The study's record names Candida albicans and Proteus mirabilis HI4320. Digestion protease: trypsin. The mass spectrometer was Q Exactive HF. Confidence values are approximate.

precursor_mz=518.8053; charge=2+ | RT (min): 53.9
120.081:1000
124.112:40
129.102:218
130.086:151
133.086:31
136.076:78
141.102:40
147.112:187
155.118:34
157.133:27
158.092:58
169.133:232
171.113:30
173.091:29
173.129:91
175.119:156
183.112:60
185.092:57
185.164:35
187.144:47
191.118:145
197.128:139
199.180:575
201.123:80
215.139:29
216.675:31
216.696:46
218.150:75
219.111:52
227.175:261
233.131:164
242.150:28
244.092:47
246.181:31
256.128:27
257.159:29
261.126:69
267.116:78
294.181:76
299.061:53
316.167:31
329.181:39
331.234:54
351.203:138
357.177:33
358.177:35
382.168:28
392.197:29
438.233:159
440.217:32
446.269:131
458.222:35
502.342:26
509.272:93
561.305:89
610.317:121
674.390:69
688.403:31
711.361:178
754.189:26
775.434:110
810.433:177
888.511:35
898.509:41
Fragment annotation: y1+ = 147.112, y2+ = 294.181, y3+ = 351.203, y4+ = 438.233, y5+ = 509.272, y6+ = 610.317, y7+ = 711.361, y8+ = 810.433, b2+ = 227.175, y1-H2O+ = 129.102, y1-NH3+ = 130.086, a2+ = 199.180, int TA = 173.091, int VT-CO = 173.129, int VT-H2O = 183.112, int VT = 201.123, Imm-F = 120.081
Call: LLVTTASGFK
P(correct): 99%
Alternatives: none in contention
Elemental formula: C48H81N11O14
Cleavages seen: 8 of 9
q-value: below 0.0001
Organism: Proteus mirabilis
Residues the ladder does not order: none